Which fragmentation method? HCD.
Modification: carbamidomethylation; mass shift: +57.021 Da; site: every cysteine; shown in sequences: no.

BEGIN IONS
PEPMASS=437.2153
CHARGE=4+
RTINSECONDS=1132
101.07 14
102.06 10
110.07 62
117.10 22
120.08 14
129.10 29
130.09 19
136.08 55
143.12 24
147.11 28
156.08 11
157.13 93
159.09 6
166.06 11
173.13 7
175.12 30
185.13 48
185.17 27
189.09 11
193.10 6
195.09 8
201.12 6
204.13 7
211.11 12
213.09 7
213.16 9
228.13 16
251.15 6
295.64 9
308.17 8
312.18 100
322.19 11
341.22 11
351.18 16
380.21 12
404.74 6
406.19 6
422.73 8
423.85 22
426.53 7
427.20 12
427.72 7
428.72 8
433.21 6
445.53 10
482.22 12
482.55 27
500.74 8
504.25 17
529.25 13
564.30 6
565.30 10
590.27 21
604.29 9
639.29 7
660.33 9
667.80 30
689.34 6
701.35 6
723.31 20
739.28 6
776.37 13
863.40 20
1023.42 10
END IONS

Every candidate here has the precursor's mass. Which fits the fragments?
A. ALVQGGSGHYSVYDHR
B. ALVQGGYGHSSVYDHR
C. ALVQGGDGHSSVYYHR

B - ALVQGGYGHSSVYDHR. b and y ions matched in the spectrum: 13 for A, 15 for B and 7 for C.

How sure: 99%
Annotated peaks:
mz,ion
101.07,Q immonium
110.07,H immonium
136.08,Y immonium
157.13,a2
175.12,y1
185.13,b2
185.17,int LV-CO
195.09,int GH
213.16,int LV
228.13,int VQ
295.64,y4++
312.18,y2
341.22,int LVQ
426.53,y11+++
427.20,y3
445.53,y12+++
500.74,y8++
529.25,y9++
590.27,y4
639.29,y11++
667.80,y12++
689.34,y5
723.31,y13-NH3++
776.37,y6
863.40,y7